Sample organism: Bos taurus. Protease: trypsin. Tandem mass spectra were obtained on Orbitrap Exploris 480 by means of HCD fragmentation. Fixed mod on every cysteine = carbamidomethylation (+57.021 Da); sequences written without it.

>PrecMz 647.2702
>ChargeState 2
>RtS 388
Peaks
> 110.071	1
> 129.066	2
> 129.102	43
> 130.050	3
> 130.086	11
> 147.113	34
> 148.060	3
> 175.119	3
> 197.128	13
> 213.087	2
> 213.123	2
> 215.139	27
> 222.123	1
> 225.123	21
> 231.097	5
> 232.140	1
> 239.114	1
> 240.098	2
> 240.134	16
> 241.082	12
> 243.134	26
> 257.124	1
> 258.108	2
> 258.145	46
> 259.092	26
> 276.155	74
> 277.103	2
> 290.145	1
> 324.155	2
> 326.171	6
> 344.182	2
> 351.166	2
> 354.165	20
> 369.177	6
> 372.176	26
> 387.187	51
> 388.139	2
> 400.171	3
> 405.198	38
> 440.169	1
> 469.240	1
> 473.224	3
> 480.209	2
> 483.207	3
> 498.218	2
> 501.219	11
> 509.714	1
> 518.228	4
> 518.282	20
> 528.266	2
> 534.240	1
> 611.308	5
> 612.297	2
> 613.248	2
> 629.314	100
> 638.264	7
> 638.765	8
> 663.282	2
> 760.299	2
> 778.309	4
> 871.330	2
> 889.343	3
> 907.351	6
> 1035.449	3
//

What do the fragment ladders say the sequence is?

Precursor m/z = 647.2702, charge = 2+, neutral mass = 1292.526 Da.

y series from the C-terminal end, starting value H2O + H+ (19.018):
y1 147.113: +128.095 = K
y2 276.155: +129.042 = E
y3 405.198: +129.043 = E
y4 534.240: +129.042 = E
y5 663.282: +129.042 = E
y6 778.309: +115.027 = D
y7 907.351: +129.042 = E
y8 1035.449: +128.098 = K
What is left from the last y ion to MH+: 258.08 = maybe E + E

The b series goes from the N-terminus, and its starting value is a proton (1.007):
b2 259.092: +258.085 = maybe E + E
b3 387.187: +128.095 = K
b 760.299: +373.112 = an open gap
b 889.343: +129.044 = E
From the end of the b ladder to the whole peptide (MH+, less water): 386.18 = an open gap

Putting the steps together: [258.085 Da]KEDEEEEK. This is not a full sequence.

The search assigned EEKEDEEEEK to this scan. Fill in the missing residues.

258.085 = EE (calculated 258.085)
Its calculated mass is 1292.526 Da, and the precursor gives 1292.526.

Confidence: firm, 99%
Ions assigned: 129.10 -> y1-H2O; 130.09 -> y1-NH3; 147.11 -> y1; 231.10 -> a2; 241.08 -> b2-H2O; 258.15 -> y2-H2O; 259.09 -> b2; 276.16 -> y2; 369.18 -> b3-H2O; 387.19 -> b3; 405.20 -> y3; 498.22 -> b4-H2O; 509.71 -> y8-NH3^2; 518.23 -> y8^2; 534.24 -> y4; 613.25 -> b5-H2O; 638.26 -> prec-H2O^2; 638.77 -> prec-H2O^2 13C; 663.28 -> y5; 760.30 -> b6; 778.31 -> y6; 871.33 -> b7-H2O; 889.34 -> b7; 907.35 -> y7; 1035.45 -> y8